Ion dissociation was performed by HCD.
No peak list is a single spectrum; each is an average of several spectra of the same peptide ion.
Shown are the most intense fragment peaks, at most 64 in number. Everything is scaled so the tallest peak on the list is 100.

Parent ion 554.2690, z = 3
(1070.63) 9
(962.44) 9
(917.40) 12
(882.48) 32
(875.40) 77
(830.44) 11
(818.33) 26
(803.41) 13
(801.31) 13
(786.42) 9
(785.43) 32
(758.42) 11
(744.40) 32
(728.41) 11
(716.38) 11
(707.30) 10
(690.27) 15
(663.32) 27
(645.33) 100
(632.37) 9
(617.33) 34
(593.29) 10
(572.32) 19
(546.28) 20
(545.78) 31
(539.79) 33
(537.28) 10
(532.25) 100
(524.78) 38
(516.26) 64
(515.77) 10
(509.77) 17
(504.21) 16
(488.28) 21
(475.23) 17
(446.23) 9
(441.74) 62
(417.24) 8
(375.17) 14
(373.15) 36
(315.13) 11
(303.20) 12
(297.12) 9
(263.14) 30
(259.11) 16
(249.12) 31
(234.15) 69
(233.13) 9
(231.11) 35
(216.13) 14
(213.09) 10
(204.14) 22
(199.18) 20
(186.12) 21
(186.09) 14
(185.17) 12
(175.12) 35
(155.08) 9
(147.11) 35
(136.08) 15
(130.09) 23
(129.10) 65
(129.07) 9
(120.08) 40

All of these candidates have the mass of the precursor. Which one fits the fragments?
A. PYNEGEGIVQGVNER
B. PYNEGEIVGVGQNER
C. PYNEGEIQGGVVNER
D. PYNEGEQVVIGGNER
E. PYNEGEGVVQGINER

D, PYNEGEQVVIGGNER. b and y ions that find a matching peak: 4 for A, 5 for B, 4 for C, 10 for D and 5 for E.

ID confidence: very strong, 99%
Interpreted peaks: 136.08: imm(Y), 175.12: y1, 233.13: a2, 297.12: int(GEQ-H2O), 315.13: int(GEQ), 375.17: b3, 475.23: y4, 504.21: b4, 532.25: y5, 645.33: y6, 690.27: b6, 744.40: y7, 801.31: b7-NH3, 818.33: b7, 917.40: b8